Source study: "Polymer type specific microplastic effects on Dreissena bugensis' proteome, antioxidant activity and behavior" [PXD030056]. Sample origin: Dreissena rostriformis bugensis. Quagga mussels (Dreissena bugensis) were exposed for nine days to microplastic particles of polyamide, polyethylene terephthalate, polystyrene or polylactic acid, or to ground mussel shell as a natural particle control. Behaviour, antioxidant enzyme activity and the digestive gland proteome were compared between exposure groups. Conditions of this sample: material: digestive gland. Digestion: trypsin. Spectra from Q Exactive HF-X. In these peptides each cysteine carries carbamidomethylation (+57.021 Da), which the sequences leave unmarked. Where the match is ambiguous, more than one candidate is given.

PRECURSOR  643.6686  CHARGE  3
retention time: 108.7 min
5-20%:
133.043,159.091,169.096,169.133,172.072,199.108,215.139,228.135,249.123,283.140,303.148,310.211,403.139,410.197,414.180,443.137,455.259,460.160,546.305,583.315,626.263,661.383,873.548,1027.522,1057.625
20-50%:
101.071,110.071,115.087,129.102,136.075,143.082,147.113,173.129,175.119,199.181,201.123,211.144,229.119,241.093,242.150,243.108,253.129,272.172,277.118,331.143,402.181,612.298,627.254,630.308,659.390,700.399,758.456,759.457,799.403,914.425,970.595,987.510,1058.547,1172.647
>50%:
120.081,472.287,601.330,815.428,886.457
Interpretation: AAADTSLIQATADVEPLSR (99%)
Mods: none | Monoisotopic mass: 1927.9851 Da | Matched intensity: 35% | Backbone bonds with an ion: 10 of 18 | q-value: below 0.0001 | Residues the ladder does not order: A3-L7, I8-Q9, P16-S18
Fragment assignments: {"472.287": "y4", "815.428": "y7", "601.330": "y5", "886.457": "y8", "700.399": "y6", "143.082": "b2", "175.119": "y1", "987.510": "y9", "115.087": "a2", "101.071": "Imm-Q", "630.308": "b7", "612.298": "b7-H2O", "1058.547": "y10", "583.315": "y5-H2O", "228.135": "y4-NH3 2+", "455.259": "y4-NH3"}